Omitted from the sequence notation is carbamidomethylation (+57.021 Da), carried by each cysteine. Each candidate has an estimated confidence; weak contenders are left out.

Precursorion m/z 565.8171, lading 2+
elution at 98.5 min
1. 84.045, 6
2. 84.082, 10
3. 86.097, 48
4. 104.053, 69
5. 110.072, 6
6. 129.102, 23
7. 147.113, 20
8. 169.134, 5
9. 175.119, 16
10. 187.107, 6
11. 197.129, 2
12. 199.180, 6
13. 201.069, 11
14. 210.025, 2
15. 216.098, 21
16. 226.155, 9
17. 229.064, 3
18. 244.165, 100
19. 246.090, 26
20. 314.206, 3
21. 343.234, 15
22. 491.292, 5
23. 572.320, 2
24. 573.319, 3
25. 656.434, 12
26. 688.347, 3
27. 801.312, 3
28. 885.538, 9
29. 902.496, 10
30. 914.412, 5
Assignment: MNTQSIIVPK (confident)
Monoisotopic mass: 1129.6165 Da
Precursor mass error: +2.8 ppm
Protein match: Sugar ABC transporter ATPase (PP_1030, Q88P23)
Position in protein: 1-10
Species: Pseudomonas putida
Peak annotations:
244.165  y2
104.053  imm M
86.097  imm L/I
246.090  b2
129.102  y1-H2O
216.098  internal-NT
147.113  y1
343.234  y3
656.434  y6
84.082  imm K-NH3
885.538  y8
226.155  y2-H2O
84.045  imm Q-NH3
169.134  internal-VP-CO
491.292  y9-H2O^2+
229.064  b2-NH3
314.206  internal-SII
197.129  internal-VP

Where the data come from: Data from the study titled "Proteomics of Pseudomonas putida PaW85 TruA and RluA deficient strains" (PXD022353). The sample derives from Pseudomonas putida KT2440. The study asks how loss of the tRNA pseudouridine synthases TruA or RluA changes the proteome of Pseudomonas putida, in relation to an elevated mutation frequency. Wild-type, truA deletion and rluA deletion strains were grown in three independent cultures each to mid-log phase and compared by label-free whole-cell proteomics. Protease: trypsin. Measurements were performed with LTQ Orbitrap XL as the instrument.